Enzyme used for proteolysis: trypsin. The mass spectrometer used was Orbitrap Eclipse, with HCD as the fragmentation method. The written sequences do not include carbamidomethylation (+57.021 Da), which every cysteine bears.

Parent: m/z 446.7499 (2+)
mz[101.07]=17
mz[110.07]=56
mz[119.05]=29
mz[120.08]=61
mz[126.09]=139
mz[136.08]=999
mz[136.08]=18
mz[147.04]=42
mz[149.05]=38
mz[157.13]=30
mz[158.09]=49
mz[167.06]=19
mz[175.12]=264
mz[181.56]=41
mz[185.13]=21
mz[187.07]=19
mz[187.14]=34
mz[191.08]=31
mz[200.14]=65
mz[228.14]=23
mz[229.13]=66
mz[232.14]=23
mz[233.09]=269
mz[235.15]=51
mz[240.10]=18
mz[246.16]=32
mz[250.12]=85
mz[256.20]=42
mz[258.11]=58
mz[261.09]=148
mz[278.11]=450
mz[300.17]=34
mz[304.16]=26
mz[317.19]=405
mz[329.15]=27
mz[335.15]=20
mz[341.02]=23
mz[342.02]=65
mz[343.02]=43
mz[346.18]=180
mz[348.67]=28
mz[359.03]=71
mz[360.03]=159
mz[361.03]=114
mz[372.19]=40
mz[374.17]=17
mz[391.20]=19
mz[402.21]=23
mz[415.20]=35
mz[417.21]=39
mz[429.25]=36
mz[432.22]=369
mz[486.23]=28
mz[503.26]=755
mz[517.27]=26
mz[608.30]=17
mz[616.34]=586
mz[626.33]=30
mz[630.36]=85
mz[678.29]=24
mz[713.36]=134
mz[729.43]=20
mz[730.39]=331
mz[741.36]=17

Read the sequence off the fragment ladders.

Precursor m/z 446.7499, charge 2+, neutral mass 891.485 Da.

y-ion ladder, read starting at the C-terminus, from H2O plus a proton (19.018):
y1 175.12: +156.10 = R
y2 232.14: +57.02 = G
y4 517.27: +285.13 = tentatively E + R, or V + W, order unknown
y5 630.36: +113.09 = L/I
y6 729.43: +99.07 = V
The gap from the last y ion to the whole peptide (MH+) is 163.06, which corresponds to Y

Combined: YVL<gap 285.13>GR. These steps give only the mass of each gap. Leu and Ile weigh the same, so both are written L.

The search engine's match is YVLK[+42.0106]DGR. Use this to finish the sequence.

Gap 285.13 -> K[+42.0106]D (285.132)
Peptide mass: 891.481 Da (calculated).

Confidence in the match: high
Interpreted peaks: 136.08 imm(Y), 175.12 y1, 126.09 imm(K(ac)-NH3), 630.36 y5, 235.15 a2, 158.09 y1-NH3, 517.27 y4, 232.14 y2, 729.43 y6